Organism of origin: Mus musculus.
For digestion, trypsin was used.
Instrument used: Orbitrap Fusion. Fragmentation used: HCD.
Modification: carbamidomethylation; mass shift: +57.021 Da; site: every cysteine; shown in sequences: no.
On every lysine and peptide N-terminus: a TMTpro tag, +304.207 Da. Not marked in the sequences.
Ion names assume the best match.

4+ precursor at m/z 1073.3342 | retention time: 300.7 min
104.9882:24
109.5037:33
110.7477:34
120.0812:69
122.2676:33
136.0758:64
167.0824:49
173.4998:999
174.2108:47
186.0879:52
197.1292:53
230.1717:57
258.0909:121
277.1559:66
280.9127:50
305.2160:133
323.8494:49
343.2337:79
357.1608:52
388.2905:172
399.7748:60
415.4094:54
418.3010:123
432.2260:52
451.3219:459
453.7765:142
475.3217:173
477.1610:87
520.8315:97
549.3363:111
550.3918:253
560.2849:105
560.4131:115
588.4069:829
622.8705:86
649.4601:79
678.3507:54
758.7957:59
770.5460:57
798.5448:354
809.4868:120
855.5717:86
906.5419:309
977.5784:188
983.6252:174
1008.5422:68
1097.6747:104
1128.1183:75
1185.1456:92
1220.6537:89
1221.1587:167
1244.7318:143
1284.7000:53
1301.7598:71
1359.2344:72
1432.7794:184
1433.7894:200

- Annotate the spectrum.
  m/z 120.08: immonium F
m/z 136.08: immonium Y
m/z 186.09: internal GQ
m/z 197.13: internal PV
m/z 258.09: internal PC
m/z 277.16: internal IY
m/z 305.22: intact tag
m/z 357.16: internal PCV
m/z 418.30: b1
m/z 451.32: y1
m/z 453.78: y5²⁺
m/z 475.32: b2
m/z 550.39: y2
m/z 560.41: a3
m/z 588.41: b3
m/z 649.46: y3
m/z 770.55: a5
m/z 798.54: b5
m/z 809.49: y4
m/z 855.57: b6
m/z 906.54: y5
m/z 977.58: y6
m/z 983.63: b7
m/z 1097.67: b9
m/z 1185.15: y17²⁺
m/z 1220.65: y18²⁺
m/z 1221.16: y18²⁺ iso1
m/z 1244.73: b10
m/z 1301.76: b11
m/z 1432.78: y11
m/z 1433.79: y11 iso1

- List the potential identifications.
  LGLPIGQGGFGCIYLADTNSSKPVGSDAPCVVK, 99%

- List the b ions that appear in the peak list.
  b1, b2, b3, b5, b6, b7, b9, b10 and b11.

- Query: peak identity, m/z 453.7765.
  For m/z 453.7765, the assignment is y5²⁺: the last 5 residues (PCVVK), charge 2+.

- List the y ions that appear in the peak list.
  y1, y2, y3, y4, y5, y6, y11, y17 and y18.